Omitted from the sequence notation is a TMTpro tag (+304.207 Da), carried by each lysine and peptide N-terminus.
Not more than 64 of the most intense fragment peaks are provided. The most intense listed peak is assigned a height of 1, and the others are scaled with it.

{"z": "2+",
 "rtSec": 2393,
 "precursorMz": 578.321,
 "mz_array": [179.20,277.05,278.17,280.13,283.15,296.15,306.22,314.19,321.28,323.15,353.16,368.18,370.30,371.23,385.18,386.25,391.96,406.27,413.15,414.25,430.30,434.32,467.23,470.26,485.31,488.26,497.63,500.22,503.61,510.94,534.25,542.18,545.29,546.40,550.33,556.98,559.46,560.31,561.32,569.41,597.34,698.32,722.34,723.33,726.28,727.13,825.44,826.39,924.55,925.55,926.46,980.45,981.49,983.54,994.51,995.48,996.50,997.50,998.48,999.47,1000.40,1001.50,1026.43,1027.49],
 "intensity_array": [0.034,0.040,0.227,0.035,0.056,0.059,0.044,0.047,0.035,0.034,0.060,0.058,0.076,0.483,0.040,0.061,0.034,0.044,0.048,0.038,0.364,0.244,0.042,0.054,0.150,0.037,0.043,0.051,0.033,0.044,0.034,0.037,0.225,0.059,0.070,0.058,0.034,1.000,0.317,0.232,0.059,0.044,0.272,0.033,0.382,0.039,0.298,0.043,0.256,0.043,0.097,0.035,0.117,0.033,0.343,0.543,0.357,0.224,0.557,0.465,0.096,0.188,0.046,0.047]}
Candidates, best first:
#1 EYEVVGR - 98%
Monoisotopic mass: 1154.6256 Da; Bonds covered: 6 of 6; Protein: Large ribosomal subunit protein eL20 (RpL18A, P41093); Position in protein: 9-15; Observed mass: 1154.627 Da; Order not fixed by the main ion series: none
Peak annotations: 280.13 y_5^2 | 314.19 y_3-17 | 406.27 a_1 | 430.30 y_4 | 434.32 b_1 | 559.46 y_5 | 597.34 b_2 | 698.32 a_3 | 722.34 y_6 | 723.33 y_6 iso1 | 726.28 b_3 | 727.13 b_3 iso1 | 825.44 b_4 | 826.39 b_4 iso1 | 924.55 b_5 | 925.55 b_5 iso1 | 981.49 b_6

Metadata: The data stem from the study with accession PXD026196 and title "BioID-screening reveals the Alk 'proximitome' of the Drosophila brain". Taxon: Drosophila melanogaster. Conditions of this sample: material: larval brain; extract: streptavidin pull-down of biotinylated proteins. The digesting enzyme was trypsin. Fragment spectra were generated by CID and measured on Orbitrap Fusion Lumos. Low-resolution MS/MS; allow 0.5 m/z on fragment masses.